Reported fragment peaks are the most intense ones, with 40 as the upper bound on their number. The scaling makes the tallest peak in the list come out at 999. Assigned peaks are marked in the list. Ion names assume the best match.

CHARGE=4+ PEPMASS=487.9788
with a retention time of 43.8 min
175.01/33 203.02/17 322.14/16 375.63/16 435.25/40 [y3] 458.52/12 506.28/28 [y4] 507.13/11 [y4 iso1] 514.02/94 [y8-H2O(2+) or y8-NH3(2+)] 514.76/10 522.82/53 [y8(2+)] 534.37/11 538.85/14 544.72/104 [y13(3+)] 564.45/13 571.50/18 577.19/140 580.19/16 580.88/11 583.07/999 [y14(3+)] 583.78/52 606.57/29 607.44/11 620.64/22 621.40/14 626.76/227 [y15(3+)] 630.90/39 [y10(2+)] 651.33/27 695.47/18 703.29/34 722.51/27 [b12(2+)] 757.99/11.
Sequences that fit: {"AMDNKETDQHC(cam)LALFR": "very high"}
Calculated mass: 1947.8931 Da
Precursor mass error: -3.6 ppm
Bonds covered: 7 of 15
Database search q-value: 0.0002
Observed mass: 1947.886 Da
Order taken from the database: N4-E6, T7-D8, Q9-L12, L14-R16

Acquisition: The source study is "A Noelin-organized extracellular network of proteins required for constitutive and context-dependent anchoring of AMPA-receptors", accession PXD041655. Organisms in this study: Mus musculus and Rattus norvegicus. Sample details: method: Orbitrap Elite, nanoLC-MS/MS, CID top-10, positive; genotype: wild type; treatment: affinity purification with anti-GluA1-4 antibody mix. The peptides come from proteins digested with trypsin. Precursors were fragmented using CID. Fragment m/z values are accurate only to about 0.5.